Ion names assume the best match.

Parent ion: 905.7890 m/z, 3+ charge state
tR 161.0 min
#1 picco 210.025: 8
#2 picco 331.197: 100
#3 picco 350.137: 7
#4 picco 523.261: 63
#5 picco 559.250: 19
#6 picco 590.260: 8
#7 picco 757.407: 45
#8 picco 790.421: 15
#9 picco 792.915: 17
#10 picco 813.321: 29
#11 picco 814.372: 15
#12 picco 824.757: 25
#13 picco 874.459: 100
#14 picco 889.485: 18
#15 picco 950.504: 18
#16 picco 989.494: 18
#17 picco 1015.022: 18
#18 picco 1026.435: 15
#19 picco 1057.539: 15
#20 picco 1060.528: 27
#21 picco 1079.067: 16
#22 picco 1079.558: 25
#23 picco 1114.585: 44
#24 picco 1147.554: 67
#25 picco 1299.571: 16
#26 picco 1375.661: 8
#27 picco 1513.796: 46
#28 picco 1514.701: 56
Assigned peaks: b6 at 559.250, y14(2+) at 757.407, y15(2+) at 792.915, y23(3+) at 824.757, y18(2+) at 950.504, y19(2+) at 1015.022, y20(2+) at 1079.067, y21(2+) at 1114.585, y14 at 1513.796
ID: AGDPFAQETTLAPLSSQAAADEIRQK, probability 0.60
Observed mass: 2714.345 Da

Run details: Sampled organism(s): Pseudomonas putida KT2440. The sample: strain: PaW85 (KT2440 isogenic); material: whole cells; genotype: rluA deletion; medium: M9 glucose + casamino acids; time: mid-log phase. Proteolysis was carried out with trypsin. These spectra were measured on LTQ Orbitrap XL.